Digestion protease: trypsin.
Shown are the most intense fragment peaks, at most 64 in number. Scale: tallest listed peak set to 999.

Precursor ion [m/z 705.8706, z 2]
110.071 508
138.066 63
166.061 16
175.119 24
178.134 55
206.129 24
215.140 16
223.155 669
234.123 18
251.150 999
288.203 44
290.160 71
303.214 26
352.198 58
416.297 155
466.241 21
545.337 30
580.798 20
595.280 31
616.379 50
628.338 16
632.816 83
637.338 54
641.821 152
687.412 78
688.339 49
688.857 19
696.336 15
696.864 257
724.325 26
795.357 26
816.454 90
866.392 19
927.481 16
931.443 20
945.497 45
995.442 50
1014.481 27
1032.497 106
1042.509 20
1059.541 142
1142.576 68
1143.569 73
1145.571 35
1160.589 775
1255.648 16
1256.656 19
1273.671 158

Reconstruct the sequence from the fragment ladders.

The precursor m/z of 705.8706 at charge 2+ translates to a neutral mass of 1409.727 Da.

The y-ion series, read from the C-terminus, with a start of 19.018 (water plus a proton):
y2 303.214: +284.196 = maybe K + R; order not shown
y3 416.297: +113.083 = L/I
y4 545.337: +129.040 = E
y5 616.379: +71.042 = A
y6 687.412: +71.033 = A
y7 816.454: +129.042 = E
y8 945.497: +129.043 = E
y9 1059.541: +114.044 = N
y10 1160.589: +101.048 = T
y11 1273.671: +113.082 = L/I
Last y ion to MH+: 137.06 = H

Beginning at a proton (1.007), read the b ions from the N-terminus:
b2 251.150: +250.143 = maybe H + L/I; order not shown
b3 352.198: +101.048 = T
b4 466.241: +114.043 = N
b5 595.280: +129.039 = E
b6 724.325: +129.045 = E
b7 795.357: +71.032 = A
b8 866.392: +71.035 = A
b9 995.442: +129.050 = E
MH+ less water exceeds the last b ion by 397.28, corresponding to a stretch of undetermined residues

These steps get as far as HLTNEEAAEL<gap 284.196>, leaving the gaps open. L = Leu or Ile.

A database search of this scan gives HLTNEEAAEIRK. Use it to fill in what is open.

- RK: calculated 284.196, observed 284.196
Calculated mass 1409.726 Da; observed 1409.727 Da.

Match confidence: 99%
Marked peaks:
ion	m/z
imm. H	110.071
internal-LT	215.140
a2	223.155
b2	251.150
y2	303.214
b3	352.198
y3	416.297
b4	466.241
y4	545.337
y10++	580.798
b5	595.280
y5	616.379
y11-H2O++	628.338
b11++	632.816
y11++	637.338
y6	687.412
precursor-H2O++	696.864
b6	724.325
b7	795.357
y7	816.454
b8	866.392
y8-H2O	927.481
y8	945.497
b9	995.442
y9-NH3	1042.509
y9	1059.541
y10-H2O	1142.576
y10-NH3	1143.569
y10	1160.589
y11-NH3	1256.656
y11	1273.671